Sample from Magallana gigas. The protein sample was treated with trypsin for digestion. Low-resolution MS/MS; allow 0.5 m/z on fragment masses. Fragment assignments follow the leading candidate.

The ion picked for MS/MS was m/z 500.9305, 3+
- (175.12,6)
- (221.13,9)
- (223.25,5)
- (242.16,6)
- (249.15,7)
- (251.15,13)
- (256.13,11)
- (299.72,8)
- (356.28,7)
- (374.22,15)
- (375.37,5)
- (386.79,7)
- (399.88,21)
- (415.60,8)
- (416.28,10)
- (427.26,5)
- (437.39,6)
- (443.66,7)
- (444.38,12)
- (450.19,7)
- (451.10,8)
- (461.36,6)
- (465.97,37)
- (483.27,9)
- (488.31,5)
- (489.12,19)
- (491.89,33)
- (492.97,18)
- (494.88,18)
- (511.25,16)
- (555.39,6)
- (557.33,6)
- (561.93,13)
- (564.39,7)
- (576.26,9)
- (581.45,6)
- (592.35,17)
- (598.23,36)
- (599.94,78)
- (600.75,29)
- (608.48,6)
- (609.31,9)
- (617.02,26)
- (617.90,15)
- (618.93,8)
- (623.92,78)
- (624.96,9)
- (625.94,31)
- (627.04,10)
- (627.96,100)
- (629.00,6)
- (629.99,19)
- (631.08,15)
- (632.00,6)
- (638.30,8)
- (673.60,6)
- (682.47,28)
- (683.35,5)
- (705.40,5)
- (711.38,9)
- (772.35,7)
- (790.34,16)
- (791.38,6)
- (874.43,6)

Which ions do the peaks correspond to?
175.12 = y1+ | 374.22 = y3+ | 511.25 = y4+ | 256.13 = y4++ | 598.23 = y5+ | 299.72 = y5++ | 711.38 = y6+ | 874.43 = y7+ | 488.31 = y8++ | 561.93 = y9++ | 625.94 = y10++ | 682.47 = y11++ | 251.15 = b2+ | 790.34 = b6+ | 564.39 = b9++ | 599.94 = b10++ | 609.31 = b5-H2O+ | 772.35 = b6-H2O+ | 494.88 = prec-H2O+++ | 791.38 = b6+ isotope

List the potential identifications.
  HLQFTYLSHAQR (prob. 0.99)

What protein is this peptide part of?
NADH dehydrogenase [ubiquinone] 1 beta subcomplex subunit 9 (A0A8W8KG45), residues 15 to 26.

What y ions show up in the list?
y1, y3, y4, y5, y6, y7, y8, y9, y10 and y11.

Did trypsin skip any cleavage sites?
Count: 0.